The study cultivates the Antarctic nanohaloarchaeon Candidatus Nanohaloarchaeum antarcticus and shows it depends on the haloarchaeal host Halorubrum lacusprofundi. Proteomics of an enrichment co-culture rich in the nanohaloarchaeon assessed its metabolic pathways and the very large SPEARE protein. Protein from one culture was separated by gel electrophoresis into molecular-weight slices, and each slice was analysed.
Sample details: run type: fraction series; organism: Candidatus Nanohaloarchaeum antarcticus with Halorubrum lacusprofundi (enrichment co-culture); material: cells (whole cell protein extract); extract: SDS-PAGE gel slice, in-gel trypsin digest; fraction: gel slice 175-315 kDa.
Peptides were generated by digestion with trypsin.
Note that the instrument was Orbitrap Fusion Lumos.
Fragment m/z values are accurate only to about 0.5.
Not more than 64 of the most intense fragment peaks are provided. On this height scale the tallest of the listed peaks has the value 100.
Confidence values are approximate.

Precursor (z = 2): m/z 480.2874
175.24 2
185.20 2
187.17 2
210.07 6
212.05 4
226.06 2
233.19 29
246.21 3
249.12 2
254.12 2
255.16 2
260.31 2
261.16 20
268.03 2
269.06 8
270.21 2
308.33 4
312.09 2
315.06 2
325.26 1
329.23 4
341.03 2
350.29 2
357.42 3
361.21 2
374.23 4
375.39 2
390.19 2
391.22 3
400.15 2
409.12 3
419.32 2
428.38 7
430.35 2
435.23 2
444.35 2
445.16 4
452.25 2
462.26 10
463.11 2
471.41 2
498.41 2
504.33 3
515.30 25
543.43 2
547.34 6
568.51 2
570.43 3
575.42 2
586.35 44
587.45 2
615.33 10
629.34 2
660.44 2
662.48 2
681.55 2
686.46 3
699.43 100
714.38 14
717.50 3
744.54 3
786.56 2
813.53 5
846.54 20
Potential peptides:
#1 LFLASVGPR - 0.99
Mods: none
Chemical formula: C45H74N12O11
Monoisotopic mass: 958.5600 Da
Observed mass: 958.560 Da
Annotation: 175.24 = y1, 233.19 = a2, 255.16 = y2-NH3, 261.16 = b2, 312.09 = y3-NH3, 329.23 = y3, 374.23 = b3, 445.16 = b4, 504.33 = a5, 515.30 = y5, 586.35 = y6, 587.45 = y6 M+1, 660.44 = a7, 699.43 = y7, 846.54 = y8